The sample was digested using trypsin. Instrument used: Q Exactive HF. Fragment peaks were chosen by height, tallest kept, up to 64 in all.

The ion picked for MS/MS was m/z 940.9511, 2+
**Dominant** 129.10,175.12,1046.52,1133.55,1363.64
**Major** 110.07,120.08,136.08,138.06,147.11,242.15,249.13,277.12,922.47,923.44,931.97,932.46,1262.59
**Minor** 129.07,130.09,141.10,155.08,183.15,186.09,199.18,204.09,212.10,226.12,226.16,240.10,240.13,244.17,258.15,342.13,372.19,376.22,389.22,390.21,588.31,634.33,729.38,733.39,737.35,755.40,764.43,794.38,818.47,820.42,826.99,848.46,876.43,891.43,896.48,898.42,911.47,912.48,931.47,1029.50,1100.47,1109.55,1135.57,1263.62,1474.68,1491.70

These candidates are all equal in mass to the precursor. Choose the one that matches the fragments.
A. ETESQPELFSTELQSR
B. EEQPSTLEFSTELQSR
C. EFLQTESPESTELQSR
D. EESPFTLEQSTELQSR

Chosen: C (EFLQTESPESTELQSR).

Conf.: 99%
Peak assignments:
y9	1046.52
y10	1133.55
y12	1363.64
y1	175.12
b8	932.46
immonium F	120.08
y11	1262.59
b2	277.12
a2	249.13
int. LQ	242.15
y7	820.42
b13	1491.70
y15^2+	876.43
b3	390.21
b13-NH3	1474.68
int. FLQ	389.22
y14-NH3^2+	794.38
y6	733.39
b3-H2O	372.19
y9-NH3	1029.50
y13-H2O^2+	737.35